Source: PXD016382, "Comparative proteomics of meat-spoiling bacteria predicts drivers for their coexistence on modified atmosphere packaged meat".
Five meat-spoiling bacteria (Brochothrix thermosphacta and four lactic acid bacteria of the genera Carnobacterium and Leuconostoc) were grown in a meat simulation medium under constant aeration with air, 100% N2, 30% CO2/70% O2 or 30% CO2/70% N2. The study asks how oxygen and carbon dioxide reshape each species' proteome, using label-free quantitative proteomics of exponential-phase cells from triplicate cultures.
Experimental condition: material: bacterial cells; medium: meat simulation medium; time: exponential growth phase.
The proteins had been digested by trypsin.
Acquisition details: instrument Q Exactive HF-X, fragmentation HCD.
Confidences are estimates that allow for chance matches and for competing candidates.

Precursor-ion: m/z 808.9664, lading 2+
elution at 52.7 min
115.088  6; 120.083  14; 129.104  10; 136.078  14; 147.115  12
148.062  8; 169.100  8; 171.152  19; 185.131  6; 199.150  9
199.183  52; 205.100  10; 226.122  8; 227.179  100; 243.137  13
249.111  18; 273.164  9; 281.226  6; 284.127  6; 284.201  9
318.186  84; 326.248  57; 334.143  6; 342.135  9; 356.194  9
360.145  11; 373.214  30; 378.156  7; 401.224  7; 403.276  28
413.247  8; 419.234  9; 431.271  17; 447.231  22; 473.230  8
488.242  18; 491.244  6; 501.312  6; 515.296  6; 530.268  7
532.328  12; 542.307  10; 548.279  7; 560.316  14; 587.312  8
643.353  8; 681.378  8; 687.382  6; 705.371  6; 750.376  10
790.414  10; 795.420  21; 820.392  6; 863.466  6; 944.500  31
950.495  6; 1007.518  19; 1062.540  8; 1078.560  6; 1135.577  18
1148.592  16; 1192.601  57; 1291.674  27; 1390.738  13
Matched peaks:
y1 +K 147.12
y3 +PE 373.21
y4 +D 488.24
y5 +V 587.31
y6 +Y 750.38
y7 +L 863.47
y8 +S 950.50
y9 +G 1007.52
y10 +A 1078.56
y11 +G 1135.58
y12 +G 1192.60
y13 +V 1291.67
y14 +V 1390.74
b2 +LI 227.18
b3 +V 326.25
y1-H2O 129.10
a2 199.18
int(DPE) 342.14
imm Y 136.08
Leading candidate: LIVVGGAGSLYVDPEK (prob. 90%)
Modified residues: none; Elemental formula: C74H121N17O23; Mass error: +22.3 ppm; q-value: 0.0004; Protein's organism: Brochothrix thermosphacta; Observed mass: 1615.918 Da; Order not fixed by the main ion series: P14-E15